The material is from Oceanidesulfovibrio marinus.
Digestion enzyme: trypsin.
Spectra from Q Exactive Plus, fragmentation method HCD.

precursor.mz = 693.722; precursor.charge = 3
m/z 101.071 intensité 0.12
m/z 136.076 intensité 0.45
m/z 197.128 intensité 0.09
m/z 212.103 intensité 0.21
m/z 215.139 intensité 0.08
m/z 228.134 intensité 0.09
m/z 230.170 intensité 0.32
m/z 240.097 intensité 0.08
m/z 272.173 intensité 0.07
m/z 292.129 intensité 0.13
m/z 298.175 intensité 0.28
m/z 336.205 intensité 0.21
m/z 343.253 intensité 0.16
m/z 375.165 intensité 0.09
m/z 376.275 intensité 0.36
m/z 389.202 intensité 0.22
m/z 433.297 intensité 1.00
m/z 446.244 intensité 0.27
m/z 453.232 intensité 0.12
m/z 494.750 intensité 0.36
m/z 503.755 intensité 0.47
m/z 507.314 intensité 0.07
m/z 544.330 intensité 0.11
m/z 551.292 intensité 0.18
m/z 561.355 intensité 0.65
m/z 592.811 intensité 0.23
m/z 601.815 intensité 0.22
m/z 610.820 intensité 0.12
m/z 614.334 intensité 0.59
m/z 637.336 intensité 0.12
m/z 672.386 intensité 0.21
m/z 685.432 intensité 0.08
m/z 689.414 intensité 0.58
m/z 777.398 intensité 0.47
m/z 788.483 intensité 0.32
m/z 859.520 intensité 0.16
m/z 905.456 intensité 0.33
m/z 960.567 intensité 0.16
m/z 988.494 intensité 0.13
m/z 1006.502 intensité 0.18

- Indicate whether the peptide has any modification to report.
  Yes, the following: a TMT 6/10/11-plex tag on the N-terminus and a TMT 6/10/11-plex tag on K15.

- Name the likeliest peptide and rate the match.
  1. (+229.16)-TDPAYQTLTAVQQGK(+229.16) [99%]

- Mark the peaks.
  376.275 is y1; 433.297 is y2; 561.355 is y3; 689.414 is y4; 788.483 is y5; 859.520 is y6; 960.567 is y7; 446.244 is b2; 614.334 is b4; 777.398 is b5; 905.456 is b6; 1006.502 is b7; 544.330 is y3-17; 672.386 is y4-17; 988.494 is b7-18; 197.128 is int TL-18; 215.139 is int TL; 228.134 is int VQ; 292.129 is int YQ; 101.071 is imm Q; 136.076 is imm Y; 230.170 is intact tag

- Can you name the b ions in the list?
  b2, b4, b5, b6 and b7.

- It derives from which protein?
  Iron ABC transporter substrate-binding protein (E8L03_11690, A0ABX6NG08), residues 287 to 301.

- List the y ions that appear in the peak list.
  y1, y2, y3, y4, y5, y6 and y7.

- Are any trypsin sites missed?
  No site was missed.